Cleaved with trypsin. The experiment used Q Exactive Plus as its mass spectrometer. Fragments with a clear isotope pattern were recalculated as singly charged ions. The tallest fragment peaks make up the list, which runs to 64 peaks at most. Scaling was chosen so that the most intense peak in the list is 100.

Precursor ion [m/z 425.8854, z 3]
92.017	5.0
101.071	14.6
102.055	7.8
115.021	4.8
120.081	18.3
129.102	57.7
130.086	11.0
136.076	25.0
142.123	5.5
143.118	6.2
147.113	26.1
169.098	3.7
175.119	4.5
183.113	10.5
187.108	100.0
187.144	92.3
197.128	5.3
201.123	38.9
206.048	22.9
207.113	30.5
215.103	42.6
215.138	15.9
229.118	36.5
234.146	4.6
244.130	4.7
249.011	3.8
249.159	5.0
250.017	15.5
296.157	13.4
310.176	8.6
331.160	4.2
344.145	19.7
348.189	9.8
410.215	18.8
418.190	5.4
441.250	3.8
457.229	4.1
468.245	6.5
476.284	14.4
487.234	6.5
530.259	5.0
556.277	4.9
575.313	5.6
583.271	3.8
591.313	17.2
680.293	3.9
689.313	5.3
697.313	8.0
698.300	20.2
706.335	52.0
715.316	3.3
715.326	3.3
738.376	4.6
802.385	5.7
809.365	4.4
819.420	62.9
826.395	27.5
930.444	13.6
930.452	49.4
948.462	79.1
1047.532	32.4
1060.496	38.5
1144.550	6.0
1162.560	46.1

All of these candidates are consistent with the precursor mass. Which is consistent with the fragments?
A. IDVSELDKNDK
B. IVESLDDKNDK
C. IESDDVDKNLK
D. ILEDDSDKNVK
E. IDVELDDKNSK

Answer: E
Matching the b and y ions to the spectrum gives 5 for A, 2 for B, 2 for C, 2 for D and 14 for E.

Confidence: confident
Peak labels: imm. E (102.055), y_1-H2O (129.102), y_1-NH3 (130.086), y_1 (147.113), int(DV-CO) (187.108), a_2 (201.123), int(DV) (215.103), b_2 (229.118), y_2 (234.146), int(DK) (244.130), y_5++ (296.157), b_3-H2O (310.176), y_3-NH3 (331.160), int(DVE) (344.145), y_3 (348.189), y_7++ (410.215), b_4 (457.229), y_4 (476.284), y_5 (591.313), y_6-NH3 (689.313), y_6 (706.335), y_7-NH3 (802.385), y_7 (819.420), y_8-H2O (930.452), y_8 (948.462), y_9 (1047.532), y_10-H2O (1144.550), y_10 (1162.560)